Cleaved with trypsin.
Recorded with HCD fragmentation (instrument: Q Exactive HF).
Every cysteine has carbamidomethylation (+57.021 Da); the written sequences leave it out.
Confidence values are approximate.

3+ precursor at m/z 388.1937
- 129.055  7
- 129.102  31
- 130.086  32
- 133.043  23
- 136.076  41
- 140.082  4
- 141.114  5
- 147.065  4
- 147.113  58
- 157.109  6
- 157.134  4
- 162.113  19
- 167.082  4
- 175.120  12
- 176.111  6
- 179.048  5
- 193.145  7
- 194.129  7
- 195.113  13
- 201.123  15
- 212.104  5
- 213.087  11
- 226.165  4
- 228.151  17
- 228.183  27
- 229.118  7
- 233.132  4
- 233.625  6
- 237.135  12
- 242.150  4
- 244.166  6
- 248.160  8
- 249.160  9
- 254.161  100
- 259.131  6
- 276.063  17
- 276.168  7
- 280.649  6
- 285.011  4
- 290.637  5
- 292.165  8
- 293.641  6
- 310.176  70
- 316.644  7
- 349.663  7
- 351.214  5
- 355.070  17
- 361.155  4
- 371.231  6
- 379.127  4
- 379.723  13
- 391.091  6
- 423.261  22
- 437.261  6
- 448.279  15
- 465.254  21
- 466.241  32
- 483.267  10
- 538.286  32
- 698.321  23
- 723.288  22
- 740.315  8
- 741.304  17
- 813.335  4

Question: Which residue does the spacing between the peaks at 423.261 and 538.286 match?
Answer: The gap is 115.025, which matches aspartate (D), residue mass 115.027.

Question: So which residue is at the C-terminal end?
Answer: Lysine, i.e. K.

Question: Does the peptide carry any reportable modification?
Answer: No modification to report.

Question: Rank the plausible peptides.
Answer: RPPNCDIYK, 0.99

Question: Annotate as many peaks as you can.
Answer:
| m/z | ion |
|---|---|
| 129.10 | y(1)-H2O |
| 130.09 | y(1)-NH3 |
| 133.04 | Imm-C(cam) |
| 136.08 | Imm-Y |
| 147.11 | y(1) |
| 176.11 | b(3)++ |
| 195.11 | int(PP) |
| 201.12 | int(DI-CO) |
| 212.10 | int(PN) |
| 226.17 | a(2) |
| 229.12 | int(DI) |
| 233.13 | b(4)++ |
| 237.14 | b(2)-NH3 |
| 254.16 | b(2) |
| 276.06 | int(CD) |
| 292.17 | y(2)-H2O |
| 310.18 | y(2) |
| 349.66 | y(5)++ |
| 351.21 | b(3) |
| 423.26 | y(3) |
| 437.26 | a(4) |
| 465.25 | b(4) |
| 538.29 | y(4) |
| 698.32 | y(5) |
| 723.29 | b(6)-NH3 |
| 740.32 | b(6) |